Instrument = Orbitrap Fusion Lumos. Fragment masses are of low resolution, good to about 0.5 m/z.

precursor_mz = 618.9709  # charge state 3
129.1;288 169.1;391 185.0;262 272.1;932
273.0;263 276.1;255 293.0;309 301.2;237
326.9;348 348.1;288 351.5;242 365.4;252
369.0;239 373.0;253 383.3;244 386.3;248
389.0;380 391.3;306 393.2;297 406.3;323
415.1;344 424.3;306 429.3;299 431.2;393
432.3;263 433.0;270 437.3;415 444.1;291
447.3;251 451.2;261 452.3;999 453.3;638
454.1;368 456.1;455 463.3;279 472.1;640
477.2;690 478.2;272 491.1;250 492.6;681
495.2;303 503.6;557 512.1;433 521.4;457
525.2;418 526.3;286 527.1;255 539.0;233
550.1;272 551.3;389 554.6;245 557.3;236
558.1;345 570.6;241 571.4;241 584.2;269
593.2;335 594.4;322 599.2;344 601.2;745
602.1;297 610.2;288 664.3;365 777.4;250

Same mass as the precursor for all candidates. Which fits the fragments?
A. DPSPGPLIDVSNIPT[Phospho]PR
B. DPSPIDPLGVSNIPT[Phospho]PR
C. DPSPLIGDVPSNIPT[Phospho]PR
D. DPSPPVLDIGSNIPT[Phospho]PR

A - DPSPGPLIDVSNIPT[Phospho]PR. The number of matched b and y ions is 10 for A, 7 for B, 7 for C and 8 for D.

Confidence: fairly high
Marked peaks: 185.0 a2, 272.1 y2 or a3, 550.1 y4, 551.3 b6, 664.3 b7, 777.4 y6 or b8